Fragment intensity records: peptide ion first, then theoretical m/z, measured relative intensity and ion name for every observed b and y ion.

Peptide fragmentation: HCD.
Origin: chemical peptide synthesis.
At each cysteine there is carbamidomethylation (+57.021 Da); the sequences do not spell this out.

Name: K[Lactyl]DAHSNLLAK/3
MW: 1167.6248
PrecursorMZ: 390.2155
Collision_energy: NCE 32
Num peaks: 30
109.58 2 y2(2+)
147.11 999 y1
166.12 4 y3(2+)
194.10 8 b3(2+)
218.15 711 y2
222.66 24 y4(2+)
262.63 465 b4(2+)
279.68 3 y5(2+)
306.14 115 b5(2+)
316.15 205 b2
323.20 16 y6(2+)
331.23 269 y3
363.16 376 b6(2+)
387.19 186 b3
391.73 527 y7(2+)
419.71 230 b7(2+)
427.25 382 y8(2+)
444.32 170 y4
476.25 240 b8(2+)
484.76 714 y9(2+)
511.77 8 b9(2+)
524.25 172 b4
558.36 142 y5
611.28 60 b5
645.39 479 y6
725.32 299 b6
782.45 41 y7
838.41 565 b7
951.49 47 b8
968.52 1 y9

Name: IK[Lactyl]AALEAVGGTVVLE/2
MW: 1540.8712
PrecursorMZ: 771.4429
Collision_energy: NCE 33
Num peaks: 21
148.06 271 y1
261.14 675 y2
314.21 366 b2
360.21 85 y3
385.23 170 b7(2+)
385.24 207 b3
434.76 587 b8(2+)
456.28 218 b4
463.27 338 b9(2+)
491.78 180 b10(2+)
542.31 178 b11(2+)
569.37 92 b5
698.41 272 b6
769.45 999 b7
868.51 540 b8
925.54 135 b9
973.52 127 y10
982.56 95 b10
1083.60 90 b11
1157.64 945 y12
1228.68 92 y13

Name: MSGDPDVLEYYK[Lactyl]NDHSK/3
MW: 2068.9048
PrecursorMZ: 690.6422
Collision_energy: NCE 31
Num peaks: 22
147.11 999 y1
219.08 412 b2
234.14 190 y2
276.10 50 b3
371.20 605 y3
391.13 364 b4
482.23 128 y7(2+)
600.27 492 y5
684.83 59 y10(2+)
702.28 233 b7
734.36 114 y11(2+)
735.83 17 b12(2+)
800.39 374 y6
815.36 31 b8
840.40 222 y13(2+)
926.42 37 y15(2+)
963.45 277 y7
1126.52 520 y8
1255.56 166 y9
1368.64 200 y10
1467.71 36 y11
1582.74 96 y12

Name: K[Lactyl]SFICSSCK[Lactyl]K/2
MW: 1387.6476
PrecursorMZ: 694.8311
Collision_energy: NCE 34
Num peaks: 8
147.11 113 y1
288.16 710 b2
347.23 101 y2
435.22 336 b3
594.77 62 y9(2+)
708.34 16 b5
1042.43 67 b8
1188.54 999 y9

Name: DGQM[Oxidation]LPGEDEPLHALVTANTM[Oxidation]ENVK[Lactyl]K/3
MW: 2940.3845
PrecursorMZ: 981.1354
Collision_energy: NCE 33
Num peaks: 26
147.11 97 y1
173.06 122 b2
301.11 671 b3
347.23 480 y2
446.30 71 y3
448.15 999 b4
469.24 89 y7(2+)
560.34 142 y4
561.23 182 b5
689.38 102 y5
822.42 46 y14(2+)
836.42 59 y6
927.49 37 y16(2+)
937.47 78 y7
992.01 44 y17(2+)
1051.51 128 y8
1053.49 30 b20(2+)
1122.55 134 y9
1142.56 77 y20(2+)
1191.09 618 y21(2+)
1223.59 308 y10
1247.63 63 y22(2+)
1322.66 150 y11
1435.75 101 y12
1506.78 132 y13
1643.84 71 y14